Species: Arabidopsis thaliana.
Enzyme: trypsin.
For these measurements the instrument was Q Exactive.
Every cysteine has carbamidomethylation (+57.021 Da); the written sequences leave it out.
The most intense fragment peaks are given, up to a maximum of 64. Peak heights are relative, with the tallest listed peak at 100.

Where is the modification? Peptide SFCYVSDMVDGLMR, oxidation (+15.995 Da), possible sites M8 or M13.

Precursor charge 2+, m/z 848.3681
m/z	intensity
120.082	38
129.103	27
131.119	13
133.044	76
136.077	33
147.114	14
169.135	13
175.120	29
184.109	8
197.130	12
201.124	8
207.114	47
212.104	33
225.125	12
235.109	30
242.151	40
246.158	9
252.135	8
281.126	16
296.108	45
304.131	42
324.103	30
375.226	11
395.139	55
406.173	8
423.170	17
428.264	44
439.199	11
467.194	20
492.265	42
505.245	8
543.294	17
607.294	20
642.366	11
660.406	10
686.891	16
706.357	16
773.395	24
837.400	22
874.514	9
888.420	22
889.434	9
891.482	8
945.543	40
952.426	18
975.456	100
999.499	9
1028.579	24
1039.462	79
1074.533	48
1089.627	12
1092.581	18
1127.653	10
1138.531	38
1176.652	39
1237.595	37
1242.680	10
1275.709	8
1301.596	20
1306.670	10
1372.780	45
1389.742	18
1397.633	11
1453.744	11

The residue carrying it is M13: SFCYVSDMVDGLM[Oxidation]R. Take y(4) at 492.265, y(5) at 607.294 and y(6) at 706.357: this evidence fits M13 and not M8.

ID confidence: confident
Ion assignments: 175.12 y(1) | 492.27 y(4) | 607.29 y(5) | 706.36 y(6) | 837.40 y(7) | 952.43 y(8) | 1039.46 y(9) | 1138.53 y(10) | 1301.60 y(11) | 235.11 b(2) | 395.14 b(3) | 428.26 y(4)-CH4SO | 543.29 y(5)-CH4SO | 975.46 y(9)-CH4SO | 1074.53 y(10)-CH4SO | 1237.60 y(11)-CH4SO | 1397.63 y(12)-CH4SO | 207.11 a(2) | 423.17 internal CYV | 120.08 Imm-F | 133.04 Imm-C(cam) | 136.08 Imm-Y